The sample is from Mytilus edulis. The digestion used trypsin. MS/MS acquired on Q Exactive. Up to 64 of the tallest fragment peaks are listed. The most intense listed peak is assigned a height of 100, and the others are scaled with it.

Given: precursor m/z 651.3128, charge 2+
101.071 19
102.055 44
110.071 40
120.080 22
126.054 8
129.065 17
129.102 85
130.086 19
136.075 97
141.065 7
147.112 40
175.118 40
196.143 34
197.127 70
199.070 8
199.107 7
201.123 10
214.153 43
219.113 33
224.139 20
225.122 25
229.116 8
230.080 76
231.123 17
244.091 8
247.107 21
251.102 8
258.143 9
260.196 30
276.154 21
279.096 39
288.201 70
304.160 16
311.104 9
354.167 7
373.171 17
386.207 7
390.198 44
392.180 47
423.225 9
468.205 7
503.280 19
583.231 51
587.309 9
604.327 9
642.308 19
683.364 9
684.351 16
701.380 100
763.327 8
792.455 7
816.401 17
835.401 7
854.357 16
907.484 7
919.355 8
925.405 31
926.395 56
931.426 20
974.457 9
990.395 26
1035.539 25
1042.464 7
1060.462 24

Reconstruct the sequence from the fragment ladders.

Since the precursor at m/z 651.3128 has charge 2+, its neutral mass is 1300.611 Da.

For the y series, read from the C-terminus and start from water plus a proton (19.018):
y1 147.112: +128.094 = K
y2 276.154: +129.042 = E
y3 390.198: +114.044 = N
y4 503.280: +113.082 = L/I
y5 604.327: +101.047 = T
y6 701.380: +97.053 = P
y7 816.401: +115.021 = D
y8 931.426: +115.025 = D
Intact peptide (MH+) less the final y ion: 370.19 = unidentified residues

The steps fix {370.19}DDPTLNEK, where a mass stands for residues that they leave open. L = Leu or Ile.

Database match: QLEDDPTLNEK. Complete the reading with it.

370.19 Da is QLE, whose residues add up to 370.185.
Peptide mass: 1300.615 Da (calculated).

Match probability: 0.99
What each peak is: 101.071: a1; 102.055: E immonium; 129.102: y1-H2O; 130.086: y1-NH3; 147.112: y1; 214.153: a2; 224.139: b2-H2O; 225.122: b2-NH3; 258.143: y2-H2O; 276.154: y2; 354.167: b3-NH3; 373.171: y3-NH3; 390.198: y3; 468.205: b4-H2O; 503.280: y4; 583.231: b5-H2O; 604.327: y5; 642.308: p-H2O(2+); 683.364: y6-H2O; 684.351: y6-NH3; 701.380: y6; 816.401: y7; 931.426: y8; 1042.464: y9-H2O